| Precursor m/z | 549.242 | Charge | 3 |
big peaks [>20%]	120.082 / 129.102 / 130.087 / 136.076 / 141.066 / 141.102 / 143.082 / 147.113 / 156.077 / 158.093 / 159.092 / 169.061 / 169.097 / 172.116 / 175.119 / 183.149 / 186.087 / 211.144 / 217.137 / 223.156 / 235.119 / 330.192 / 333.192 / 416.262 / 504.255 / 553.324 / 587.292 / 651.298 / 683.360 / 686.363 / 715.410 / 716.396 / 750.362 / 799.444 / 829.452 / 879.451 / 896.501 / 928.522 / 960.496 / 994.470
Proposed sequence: ANTM(ox)SMDYYHQIR [moderate]; alternatively ANTMSM(ox)DYYHQIR [very weak]
These differ only in where the modification sits.
From protein: Bifunctional aspartokinase/homoserine dehydrogenase (thrA, B1VJ39); Protein's organism: Proteus mirabilis; Precursor neutral mass: 1644.704 Da
Fragment annotation (best match): imm Y 136.08, y4 553.32, y1 175.12, y5 716.40, y3 416.26, y6 879.45, y7 994.47, b2 186.09, b2-NH3 169.06, a2 158.09

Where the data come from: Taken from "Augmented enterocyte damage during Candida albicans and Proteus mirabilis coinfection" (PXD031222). Species in the dataset: Candida albicans and Proteus mirabilis HI4320. Recorded for this sample: strain: HI4320; medium: KBM cell culture medium; treatment: none (unconditioned medium); time: 5 h. Enzyme: trypsin. MS used: Q Exactive HF.